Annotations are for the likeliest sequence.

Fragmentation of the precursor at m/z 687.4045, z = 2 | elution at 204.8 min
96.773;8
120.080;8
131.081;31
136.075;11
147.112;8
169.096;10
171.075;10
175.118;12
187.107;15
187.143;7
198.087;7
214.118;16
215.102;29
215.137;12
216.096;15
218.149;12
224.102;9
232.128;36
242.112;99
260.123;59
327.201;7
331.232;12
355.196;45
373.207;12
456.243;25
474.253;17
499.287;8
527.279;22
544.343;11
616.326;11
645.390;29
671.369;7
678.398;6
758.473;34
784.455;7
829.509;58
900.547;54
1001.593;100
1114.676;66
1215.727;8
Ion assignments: 147.112: y1 +K, 218.149: y2 +A, 331.232: y3 +L, 544.343: y5 +NV, 645.390: y6 +T, 758.473: y7 +I, 829.509: y8 +A, 900.547: y9 +A, 1001.593: y10 +T, 1114.676: y11 +L, 1215.727: y12 +T, 260.123: b2 +(+57.02)-TT, 373.207: b3 +L, 474.253: b4 +T, 616.326: b6 +AA, 242.112: b2-H2O, 355.196: b3-H2O, 456.243: b4-H2O, 527.279: b5-H2O, 131.081: a1, 232.128: a2, 678.398: p-H2O 2+, 187.143: TL-CO internal, 198.087: TN-H2O internal, 214.118: NV internal, 215.137: TL internal, 216.096: TN internal, 327.201: NVL internal
Peptide call: (+57.02)-TTLTAAITNVLAK
Confidence: probable, 85%
Calculated monoisotopic mass: 1372.7926 Da | Mass error: +1.4 ppm | Cleavages seen: 11 of 12 | Order not fixed by the main ion series: N9-V10

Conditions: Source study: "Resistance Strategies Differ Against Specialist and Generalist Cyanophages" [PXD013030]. The proteins underwent trypsin digestion. Instrument used: Q Exactive. Fragmentation used: HCD.